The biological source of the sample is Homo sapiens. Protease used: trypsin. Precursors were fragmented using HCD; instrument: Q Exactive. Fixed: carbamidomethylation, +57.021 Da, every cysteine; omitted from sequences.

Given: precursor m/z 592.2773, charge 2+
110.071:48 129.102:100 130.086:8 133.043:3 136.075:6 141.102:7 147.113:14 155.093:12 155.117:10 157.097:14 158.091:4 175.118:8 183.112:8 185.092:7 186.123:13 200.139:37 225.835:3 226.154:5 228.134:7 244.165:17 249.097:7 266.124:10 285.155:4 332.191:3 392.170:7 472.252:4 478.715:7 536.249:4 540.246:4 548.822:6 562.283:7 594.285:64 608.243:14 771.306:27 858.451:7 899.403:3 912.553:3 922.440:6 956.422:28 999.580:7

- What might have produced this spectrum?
  NIGKYSECGR (0.99)

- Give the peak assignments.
  a2+ (200.14); y8+ (956.42); y6+ (771.31); y5+ (608.24); y1+ (175.12); y8++ (478.72); b2+ (228.13); y3+ (392.17); imm. Y (136.08); y1-NH3+ (158.09); b3+ (285.16); y7+ (899.40); imm. C(cam) (133.04)

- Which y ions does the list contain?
  y1, y3, y5, y6, y7 and y8.

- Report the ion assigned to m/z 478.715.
  The peak at m/z 478.715 is assigned to y8++, which represents the last 8 residues (GKYSECGR), charge 2+.